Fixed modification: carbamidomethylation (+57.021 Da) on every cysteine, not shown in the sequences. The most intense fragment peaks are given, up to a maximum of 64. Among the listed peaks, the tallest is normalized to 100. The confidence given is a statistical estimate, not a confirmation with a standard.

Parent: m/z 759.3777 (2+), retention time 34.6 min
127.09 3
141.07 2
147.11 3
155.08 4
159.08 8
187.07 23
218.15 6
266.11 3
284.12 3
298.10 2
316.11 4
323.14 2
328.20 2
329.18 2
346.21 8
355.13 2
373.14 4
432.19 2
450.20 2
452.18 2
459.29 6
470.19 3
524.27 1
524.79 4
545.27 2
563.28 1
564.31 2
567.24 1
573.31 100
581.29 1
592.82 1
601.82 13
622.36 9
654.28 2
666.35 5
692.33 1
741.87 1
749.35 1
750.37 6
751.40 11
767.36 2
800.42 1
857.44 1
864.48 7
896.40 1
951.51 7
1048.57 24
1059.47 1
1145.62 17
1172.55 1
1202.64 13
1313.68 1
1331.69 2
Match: GEEGPPSLEYIQAK
Confidence: 0.99
Could also be: none close
Formula: C67H104N16O24
Theoretical neutral mass: 1516.7409 Da
Mass error: -0.1 ppm
Share of listed intensity explained: 95%
Backbone bonds with an ion: 12 of 13
Measured neutral mass: 1516.741 Da
Annotation:
- y10++, 573.31
- y9+, 1048.57
- b2+, 187.07
- y10+, 1145.62
- y11+, 1202.64
- y11++, 601.82
- y6+, 751.40
- y5+, 622.36
- y3+, 346.21
- a2+, 159.08
- y8+, 951.51
- y7+, 864.48
- prec-H2O++, 750.37
- y2+, 218.15
- y4+, 459.29
- y12++, 666.35
- b3+, 316.11
- b4+, 373.14
- GP internal, 155.08
- y9++, 524.79
- GP-CO internal, 127.09
- EGP internal, 284.12
- b5+, 470.19
- y1+, 147.11
- EGP-H2O internal, 266.11
- y3-NH3+, 329.18
- y12+, 1331.69
- y10-H2O++, 564.31
- b4-H2O+, 355.13
- b3-H2O+, 298.10
- y3-H2O+, 328.20
- b8+, 767.36
- b5-H2O+, 452.18
- b7+, 654.28
- y11-H2O++, 592.82
- b11+, 1172.55
- b6+, 567.24
- b9+, 896.40
- b10+, 1059.47
- b8-H2O+, 749.35
- y12-H2O+, 1313.68
- PPSLE internal, 524.27

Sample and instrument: Fragmentation method: HCD. Origin: chemical peptide synthesis.